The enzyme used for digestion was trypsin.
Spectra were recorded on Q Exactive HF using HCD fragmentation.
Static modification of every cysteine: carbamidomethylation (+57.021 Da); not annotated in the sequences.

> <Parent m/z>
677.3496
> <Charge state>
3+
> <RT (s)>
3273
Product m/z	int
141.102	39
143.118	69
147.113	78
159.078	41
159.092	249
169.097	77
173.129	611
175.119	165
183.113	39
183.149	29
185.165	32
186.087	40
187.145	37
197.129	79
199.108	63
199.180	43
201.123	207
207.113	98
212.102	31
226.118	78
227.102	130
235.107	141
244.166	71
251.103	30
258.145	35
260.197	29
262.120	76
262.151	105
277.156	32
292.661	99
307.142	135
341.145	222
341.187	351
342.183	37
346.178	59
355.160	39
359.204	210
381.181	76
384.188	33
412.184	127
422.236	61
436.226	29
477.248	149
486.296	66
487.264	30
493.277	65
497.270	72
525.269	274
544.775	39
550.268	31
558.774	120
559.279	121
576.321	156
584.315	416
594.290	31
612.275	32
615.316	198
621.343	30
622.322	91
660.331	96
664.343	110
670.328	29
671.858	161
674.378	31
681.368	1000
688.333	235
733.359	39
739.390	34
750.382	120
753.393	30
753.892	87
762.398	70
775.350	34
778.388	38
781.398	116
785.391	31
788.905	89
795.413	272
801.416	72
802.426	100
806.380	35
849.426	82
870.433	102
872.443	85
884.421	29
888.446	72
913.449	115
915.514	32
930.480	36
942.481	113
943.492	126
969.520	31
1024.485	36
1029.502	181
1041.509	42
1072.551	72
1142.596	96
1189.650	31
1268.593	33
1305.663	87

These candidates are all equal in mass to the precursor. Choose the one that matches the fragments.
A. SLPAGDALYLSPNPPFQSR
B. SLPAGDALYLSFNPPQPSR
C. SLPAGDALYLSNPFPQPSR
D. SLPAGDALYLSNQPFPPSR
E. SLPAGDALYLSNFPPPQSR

B

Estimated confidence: 99%
Fragment matches:
y1	175.119
y2	262.151
y3	359.204
y4	487.264
y5	584.315
y5++	292.661
y6	681.368
y6++	341.187
y7	795.413
y8	942.481
y9	1029.502
y10	1142.596
y11	1305.663
b2	201.123
b9	888.446
y6-NH3	664.343
y7-NH3	778.388
b2-H2O	183.113
b7-H2O	594.290
b9-H2O	870.433
a2	173.129
PA-CO internal	141.102
PA internal	169.097
SF-CO internal	207.113
NP internal	212.102
PQ internal	226.118
SF internal	235.107
FN internal	262.120
LY internal	277.156
PAGD internal	341.145
PAGDA internal	412.184
PAGDAL internal	525.269
y8 M+1	943.492